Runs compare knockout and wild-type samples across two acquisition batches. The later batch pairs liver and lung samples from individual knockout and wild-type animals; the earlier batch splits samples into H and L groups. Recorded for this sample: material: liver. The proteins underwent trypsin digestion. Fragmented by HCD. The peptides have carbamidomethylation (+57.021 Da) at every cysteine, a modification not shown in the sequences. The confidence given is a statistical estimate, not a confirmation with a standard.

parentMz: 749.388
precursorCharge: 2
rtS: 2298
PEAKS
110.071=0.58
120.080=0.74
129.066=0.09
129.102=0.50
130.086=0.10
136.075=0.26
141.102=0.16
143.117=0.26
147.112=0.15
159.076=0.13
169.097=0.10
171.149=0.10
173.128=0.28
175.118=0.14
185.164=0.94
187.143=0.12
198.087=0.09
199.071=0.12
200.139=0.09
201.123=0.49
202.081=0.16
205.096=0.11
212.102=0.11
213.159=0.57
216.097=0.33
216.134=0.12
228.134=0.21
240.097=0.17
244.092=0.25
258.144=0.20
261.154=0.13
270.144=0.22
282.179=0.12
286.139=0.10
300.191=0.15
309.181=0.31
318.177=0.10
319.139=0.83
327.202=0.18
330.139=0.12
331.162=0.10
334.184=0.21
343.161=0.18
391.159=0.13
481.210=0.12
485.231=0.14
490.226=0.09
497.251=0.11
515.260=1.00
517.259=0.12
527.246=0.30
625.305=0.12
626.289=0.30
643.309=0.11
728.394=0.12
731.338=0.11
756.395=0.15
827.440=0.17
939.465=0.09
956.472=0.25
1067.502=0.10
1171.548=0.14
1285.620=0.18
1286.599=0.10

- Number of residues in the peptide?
  13 residues.

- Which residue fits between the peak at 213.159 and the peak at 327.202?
  Difference 114.043, in line with asparagine (N) (residue mass 114.043).

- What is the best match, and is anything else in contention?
  1. VLNSQEALQPVHY, 0.99

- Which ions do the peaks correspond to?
  y4 = 515.260, a2 = 185.164, y2 = 319.139, imm H = 110.071, b2 = 213.159, y5-NH3 = 626.289, imm Y = 136.075, y8 = 956.472, internal-PVH = 334.184, y11 = 1285.620, b3 = 327.202, y7 = 827.440, y6 = 756.395, internal-NSQ = 330.139, y5 = 643.309, y4-H2O = 497.251, y9-NH3 = 1067.502, y8-NH3 = 939.465

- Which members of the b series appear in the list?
  b2 and b3.